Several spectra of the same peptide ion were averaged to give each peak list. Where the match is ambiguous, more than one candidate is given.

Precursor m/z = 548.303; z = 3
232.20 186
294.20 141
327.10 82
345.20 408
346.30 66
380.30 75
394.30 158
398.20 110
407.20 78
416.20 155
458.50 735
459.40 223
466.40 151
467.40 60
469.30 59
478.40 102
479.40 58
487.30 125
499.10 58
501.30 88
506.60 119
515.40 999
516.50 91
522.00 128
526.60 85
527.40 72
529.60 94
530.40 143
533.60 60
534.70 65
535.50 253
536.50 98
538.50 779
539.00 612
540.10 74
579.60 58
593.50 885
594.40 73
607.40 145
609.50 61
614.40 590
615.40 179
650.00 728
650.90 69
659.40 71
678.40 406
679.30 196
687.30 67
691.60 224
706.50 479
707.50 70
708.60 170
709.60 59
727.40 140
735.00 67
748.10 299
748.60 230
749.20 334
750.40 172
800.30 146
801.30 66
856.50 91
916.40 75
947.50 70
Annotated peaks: y3 +GIR 345.20, y7 727.40, y10²⁺ +SQS 515.40, y12²⁺ +SP 607.40, b6 614.40, b9 +SQS 916.40, b9²⁺ 458.50, b10²⁺ +G 487.30, b13²⁺ +LLV 650.00, b14²⁺ +G 678.40, b15²⁺ +I 735.00, b10-H2O²⁺ 478.40, b6 M+1 615.40
Putative peptide: QLGMSPSQSGLLVGIR
How sure: 85%
Also possible: something unlisted 15%
PTMs: none
Share of listed intensity explained: 36%
Order not shown by the fragments: Q1-M4, S5-P6, S7-S9, L11-V13

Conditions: Sample: Rattus norvegicus. The fragments were produced by CID. Fragment m/z values are accurate only to about 0.5.